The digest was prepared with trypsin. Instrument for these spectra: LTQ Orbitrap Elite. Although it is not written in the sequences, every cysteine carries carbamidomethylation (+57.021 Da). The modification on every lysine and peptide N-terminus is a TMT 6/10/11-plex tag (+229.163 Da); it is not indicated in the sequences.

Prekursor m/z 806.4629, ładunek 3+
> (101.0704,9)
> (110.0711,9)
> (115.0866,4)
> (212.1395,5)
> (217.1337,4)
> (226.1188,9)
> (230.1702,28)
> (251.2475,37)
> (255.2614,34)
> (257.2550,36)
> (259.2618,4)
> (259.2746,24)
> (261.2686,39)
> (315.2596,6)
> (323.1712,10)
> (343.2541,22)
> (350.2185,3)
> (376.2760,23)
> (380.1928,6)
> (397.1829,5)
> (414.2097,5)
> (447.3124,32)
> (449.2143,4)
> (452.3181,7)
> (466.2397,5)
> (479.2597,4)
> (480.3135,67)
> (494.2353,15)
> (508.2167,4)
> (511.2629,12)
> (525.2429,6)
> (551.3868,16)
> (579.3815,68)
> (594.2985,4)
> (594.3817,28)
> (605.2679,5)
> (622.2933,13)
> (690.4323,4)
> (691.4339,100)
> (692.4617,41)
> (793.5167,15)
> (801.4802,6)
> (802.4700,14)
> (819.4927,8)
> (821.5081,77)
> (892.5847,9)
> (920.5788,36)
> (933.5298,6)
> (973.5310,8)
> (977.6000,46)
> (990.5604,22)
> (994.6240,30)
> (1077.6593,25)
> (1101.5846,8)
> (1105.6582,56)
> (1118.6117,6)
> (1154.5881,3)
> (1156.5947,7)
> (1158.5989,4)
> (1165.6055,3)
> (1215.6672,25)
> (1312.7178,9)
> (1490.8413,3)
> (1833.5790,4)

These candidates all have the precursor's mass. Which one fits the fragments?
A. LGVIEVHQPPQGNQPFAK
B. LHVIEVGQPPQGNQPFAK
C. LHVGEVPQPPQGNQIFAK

B, i.e. LHVIEVGQPPQGNQPFAK.

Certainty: confident, 99%
Fragment assignments: immonium Q = 101.07; immonium H = 110.07; internal QP = 226.12; whole tag = 230.17; a1 = 315.26; internal QPP = 323.17; b1 = 343.25; internal HVI = 350.22; y1 = 376.28; internal GQPP = 380.19; internal PQGN = 397.18; y2 = 447.31; a2 = 452.32; internal HVIE = 479.26; b2 = 480.31; internal PPQGN = 494.24; internal PQGNQ = 525.24; a3 = 551.39; b3 = 579.38; y3 = 594.38; internal PPQGNQ = 622.29; y4 = 691.43; b4 = 692.46; a5 = 793.52; y5-NH3 = 802.47; y5 = 819.49; b5 = 821.51; a6 = 892.58; b6 = 920.58; y6 = 933.53; y7-NH3 = 973.53; b7 = 977.60; y7 = 990.56; a8 = 1077.66; y8-NH3 = 1101.58; b8 = 1105.66; y8 = 1118.61; y9 = 1215.67; y10 = 1312.72